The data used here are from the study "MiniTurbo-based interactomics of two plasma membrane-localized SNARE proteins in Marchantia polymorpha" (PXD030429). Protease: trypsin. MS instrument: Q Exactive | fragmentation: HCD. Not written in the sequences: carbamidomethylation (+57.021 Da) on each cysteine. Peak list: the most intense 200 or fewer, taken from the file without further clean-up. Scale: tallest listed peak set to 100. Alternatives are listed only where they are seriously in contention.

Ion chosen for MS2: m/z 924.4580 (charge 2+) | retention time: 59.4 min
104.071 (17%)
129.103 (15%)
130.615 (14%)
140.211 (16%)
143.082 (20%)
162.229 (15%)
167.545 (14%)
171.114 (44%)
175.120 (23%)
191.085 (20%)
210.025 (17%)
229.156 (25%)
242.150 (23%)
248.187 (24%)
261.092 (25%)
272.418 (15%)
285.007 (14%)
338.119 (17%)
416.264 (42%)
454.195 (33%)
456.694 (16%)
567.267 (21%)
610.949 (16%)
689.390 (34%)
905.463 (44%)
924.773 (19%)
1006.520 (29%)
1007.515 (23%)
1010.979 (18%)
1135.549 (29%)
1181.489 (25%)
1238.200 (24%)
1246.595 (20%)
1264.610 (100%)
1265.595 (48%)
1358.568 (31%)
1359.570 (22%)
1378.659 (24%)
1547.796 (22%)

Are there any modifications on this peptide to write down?
Nope.

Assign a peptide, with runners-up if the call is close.
VAADNIEETSESSVLQR
How sure: 0.99

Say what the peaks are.
175.120: y1
416.264: y3
689.390: y6
905.463: y8
1006.520: y9
1135.549: y10
1264.610: y11
171.114: b2
242.150: b3
1246.595: y11-H2O
454.195: b5-NH3
143.082: internal-AA
1007.515: y9 isotope

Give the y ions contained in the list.
y1, y3, y6, y8, y9, y10 and y11.